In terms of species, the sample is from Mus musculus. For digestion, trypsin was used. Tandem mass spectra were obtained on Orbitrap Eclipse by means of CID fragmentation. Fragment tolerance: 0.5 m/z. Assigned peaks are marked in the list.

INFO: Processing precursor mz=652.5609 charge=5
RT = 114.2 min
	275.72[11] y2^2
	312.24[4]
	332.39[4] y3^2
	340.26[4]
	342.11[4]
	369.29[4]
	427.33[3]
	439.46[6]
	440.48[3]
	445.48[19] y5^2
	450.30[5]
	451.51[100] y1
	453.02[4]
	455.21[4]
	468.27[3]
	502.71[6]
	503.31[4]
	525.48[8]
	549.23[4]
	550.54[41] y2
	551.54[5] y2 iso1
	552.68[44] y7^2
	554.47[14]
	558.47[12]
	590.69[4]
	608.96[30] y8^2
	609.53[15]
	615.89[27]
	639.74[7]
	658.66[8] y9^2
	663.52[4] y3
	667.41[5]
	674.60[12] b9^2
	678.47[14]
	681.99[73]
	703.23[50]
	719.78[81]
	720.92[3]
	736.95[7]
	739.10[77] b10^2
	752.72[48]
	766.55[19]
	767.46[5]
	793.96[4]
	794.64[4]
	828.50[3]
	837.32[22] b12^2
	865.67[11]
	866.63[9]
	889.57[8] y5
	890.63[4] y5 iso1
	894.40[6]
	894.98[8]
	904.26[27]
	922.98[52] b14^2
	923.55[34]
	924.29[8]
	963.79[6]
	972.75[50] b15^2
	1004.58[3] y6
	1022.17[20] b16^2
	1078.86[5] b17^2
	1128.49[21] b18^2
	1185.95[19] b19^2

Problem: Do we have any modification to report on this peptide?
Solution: The answer is yes: a TMTpro tag on the N-terminus and a TMTpro tag on K24.

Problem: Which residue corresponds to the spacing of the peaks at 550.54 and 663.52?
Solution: The distance between the peaks is 112.98, which fits the residue mass of leucine or isoleucine (L/I), 113.08.

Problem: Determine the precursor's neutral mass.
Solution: 3257.768 Da, where the mass equals 5 times (m/z − 1.00728).

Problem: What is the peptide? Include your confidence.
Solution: (tmtpro)-DYVDHVSQVEPVDGVVLVDPELVK(tmtpro)
Posterior probability: 99%